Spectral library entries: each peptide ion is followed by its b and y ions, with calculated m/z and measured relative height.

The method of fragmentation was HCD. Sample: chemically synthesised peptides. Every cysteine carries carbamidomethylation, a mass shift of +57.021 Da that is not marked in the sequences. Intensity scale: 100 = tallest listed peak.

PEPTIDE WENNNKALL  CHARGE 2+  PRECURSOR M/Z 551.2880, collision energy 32
132.102	75 <y1>
245.186	78 <y2>
316.129	78 <b2>
393.680	9 <b6 2+>
429.199	22 <b7 2+>
430.172	12 <b3>
444.318	28 <y4>
558.361	16 <y5>
658.258	28 <b5>
672.404	19 <y6>
857.390	100 <b7>
915.489	59 <y8>
970.474	19 <b8>

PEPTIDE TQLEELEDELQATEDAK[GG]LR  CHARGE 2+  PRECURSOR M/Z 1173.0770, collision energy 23
175.119	25 <y1>
230.114	15 <b2>
288.203	29 <y2>
343.198	9 <b3>
472.240	16 <b4>
530.341	24 <y3>
601.283	19 <b5>
601.378	28 <y4>
714.367	30 <b6>
716.405	32 <y5>
843.409	30 <b7>
845.448	39 <y6>
872.939	3 <y14 2+>
937.461	8 <y15 2+>
946.495	72 <y7>
958.436	27 <b8>
1001.982	19 <y16 2+>
1017.532	100 <y8>
1058.524	49 <y17 2+>
1087.479	43 <b9>
1122.553	5 <y18 2+>
1145.591	91 <y9>
1200.563	47 <b10>
1258.675	43 <y10>
1328.622	36 <b11>
1387.718	25 <y11>
1399.659	32 <b12>
1500.706	11 <b13>
1502.745	32 <y12>
1629.749	3 <b14>
1631.787	25 <y13>
1744.871	15 <y14>
1815.813	7 <b16>
1873.914	8 <y15>

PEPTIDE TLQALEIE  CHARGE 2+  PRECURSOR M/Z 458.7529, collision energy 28
148.060	100 <y1>
261.145	20 <y2>
414.235	10 <b4>
527.319	19 <b5>
656.361	72 <b6>
769.445	20 <b7>

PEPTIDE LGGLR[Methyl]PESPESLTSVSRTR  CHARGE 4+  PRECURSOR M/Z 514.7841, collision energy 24
171.113	5 <b2>
403.728	1 <y7 2+>
411.558	7 <y11 3+>
412.735	1 <b8 2+>
503.786	4 <y9 2+>
515.934	1 <y14 3+>
568.307	3 <y10 2+>
572.639	2 <y15 3+>
610.334	2 <y16 3+>
616.833	5 <y11 2+>
629.341	32 <y17 3+>
648.348	100 <y18 3+>
660.349	2 <y12 2+>
773.397	1 <y14 2+>
824.462	3 <b8>